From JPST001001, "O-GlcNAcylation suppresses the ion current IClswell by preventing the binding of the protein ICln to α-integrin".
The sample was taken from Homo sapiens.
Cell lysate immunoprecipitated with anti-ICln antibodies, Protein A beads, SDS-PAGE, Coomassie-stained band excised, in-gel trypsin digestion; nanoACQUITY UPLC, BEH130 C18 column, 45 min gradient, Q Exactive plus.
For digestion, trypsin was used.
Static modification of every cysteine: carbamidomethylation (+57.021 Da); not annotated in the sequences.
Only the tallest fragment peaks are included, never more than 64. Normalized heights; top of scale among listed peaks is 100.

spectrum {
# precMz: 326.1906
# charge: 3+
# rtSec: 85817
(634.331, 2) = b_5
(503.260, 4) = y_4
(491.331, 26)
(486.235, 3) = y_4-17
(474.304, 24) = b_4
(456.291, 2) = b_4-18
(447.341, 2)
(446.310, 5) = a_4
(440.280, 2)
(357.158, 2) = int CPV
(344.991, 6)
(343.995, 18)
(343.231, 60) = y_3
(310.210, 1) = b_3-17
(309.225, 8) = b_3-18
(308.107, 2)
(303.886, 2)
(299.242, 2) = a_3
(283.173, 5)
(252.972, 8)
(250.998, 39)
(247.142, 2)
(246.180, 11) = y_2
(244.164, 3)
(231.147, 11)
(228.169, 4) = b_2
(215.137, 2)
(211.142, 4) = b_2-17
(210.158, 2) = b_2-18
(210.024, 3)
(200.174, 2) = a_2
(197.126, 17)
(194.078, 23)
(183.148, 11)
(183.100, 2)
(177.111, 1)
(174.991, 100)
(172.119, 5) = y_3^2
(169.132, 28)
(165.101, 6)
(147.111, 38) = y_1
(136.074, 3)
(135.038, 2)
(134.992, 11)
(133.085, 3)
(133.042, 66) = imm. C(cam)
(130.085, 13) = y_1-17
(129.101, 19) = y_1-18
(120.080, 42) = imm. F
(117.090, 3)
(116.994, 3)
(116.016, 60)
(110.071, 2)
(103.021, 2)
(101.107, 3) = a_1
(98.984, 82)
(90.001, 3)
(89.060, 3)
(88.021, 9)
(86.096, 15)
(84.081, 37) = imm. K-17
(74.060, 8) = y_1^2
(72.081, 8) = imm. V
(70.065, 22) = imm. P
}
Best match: KVVFCPVK 99%
Modifications: only the fixed ones | Molecular formula: C46H77N11O10S | Error: -7.8 ppm | Bonds covered: 5 of 7 | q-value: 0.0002 | Source protein: SUMO-activating enzyme subunit 1 (SAE1, Q9UBE0) | Location: 210-217 | Organism: Homo sapiens | Precursor neutral mass: 975.550 Da | Order not shown by the fragments: K1-V2, V3-F4